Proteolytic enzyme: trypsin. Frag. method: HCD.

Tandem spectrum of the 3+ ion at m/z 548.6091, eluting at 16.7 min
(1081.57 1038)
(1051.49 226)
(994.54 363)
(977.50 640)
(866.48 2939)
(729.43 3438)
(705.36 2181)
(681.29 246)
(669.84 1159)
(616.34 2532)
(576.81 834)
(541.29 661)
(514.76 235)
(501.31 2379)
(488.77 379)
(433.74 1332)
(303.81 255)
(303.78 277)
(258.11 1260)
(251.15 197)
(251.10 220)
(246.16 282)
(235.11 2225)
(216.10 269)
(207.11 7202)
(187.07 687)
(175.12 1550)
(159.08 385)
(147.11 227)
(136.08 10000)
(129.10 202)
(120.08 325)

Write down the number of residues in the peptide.
The peptide has 16 residues.

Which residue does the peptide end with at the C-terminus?
R, arginine.

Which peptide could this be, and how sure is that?
AYAGEASQHLDAALAR - very strong

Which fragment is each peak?
136.08	imm(Y)
159.08	int. AS
175.12	y1
187.07	int. GE
207.11	a2
216.10	int. SQ
235.11	b2
246.16	y2
251.15	int. HL
258.11	int. AGE
433.74	y8(2+)
488.77	y9-H2O(2+)
501.31	y5
541.29	y10(2+)
576.81	y11(2+)
616.34	y6
669.84	y13(2+)
705.36	y14(2+)
729.43	y7
866.48	y8
977.50	y9-NH3
994.54	y9
1081.57	y10

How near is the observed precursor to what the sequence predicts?
Referenced to the computed m/z of 548.6094, the error is -0.5 ppm.

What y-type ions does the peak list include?
y1, y2, y5, y6, y7, y8, y9, y10, y11, y13 and y14.

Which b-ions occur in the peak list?
b2.